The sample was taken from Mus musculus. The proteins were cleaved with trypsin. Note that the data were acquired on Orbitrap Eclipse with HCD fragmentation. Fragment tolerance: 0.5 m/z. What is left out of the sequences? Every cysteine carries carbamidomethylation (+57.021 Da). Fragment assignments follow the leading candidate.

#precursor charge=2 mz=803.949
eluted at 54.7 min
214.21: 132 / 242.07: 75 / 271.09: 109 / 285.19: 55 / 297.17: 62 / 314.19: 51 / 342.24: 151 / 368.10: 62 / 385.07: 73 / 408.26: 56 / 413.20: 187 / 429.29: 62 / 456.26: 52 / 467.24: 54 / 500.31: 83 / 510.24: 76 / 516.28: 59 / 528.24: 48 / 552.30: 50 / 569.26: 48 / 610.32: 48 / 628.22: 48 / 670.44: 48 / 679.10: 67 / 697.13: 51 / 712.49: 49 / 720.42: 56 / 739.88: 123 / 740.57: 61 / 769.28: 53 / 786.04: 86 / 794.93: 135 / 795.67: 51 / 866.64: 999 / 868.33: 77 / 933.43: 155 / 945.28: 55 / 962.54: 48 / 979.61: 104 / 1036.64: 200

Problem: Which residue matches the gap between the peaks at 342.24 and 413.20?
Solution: Observed difference: 70.96. Matching residue: alanine (A). Residue mass: 71.04.

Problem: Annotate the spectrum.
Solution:
- 516.28: y5+
- 712.49: y7+ +PV
- 866.64: y9+ +PG
- 979.61: y10+ +L
- 1036.64: y11+ +G
- 214.21: b3+ +AAA
- 285.19: b4+ +A
- 342.24: b5+ +G
- 413.20: b6+ +A
- 628.22: b9+ +ASG
- 962.54: y10-NH3+
- 467.24: b7-NH3+
- 610.32: b9-H2O+
- 314.19: a5+
- 456.26: a7+
- 794.93: precursor-H2O++

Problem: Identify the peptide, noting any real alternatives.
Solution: AAAAGAASGLPGPVAQGLK - 0.99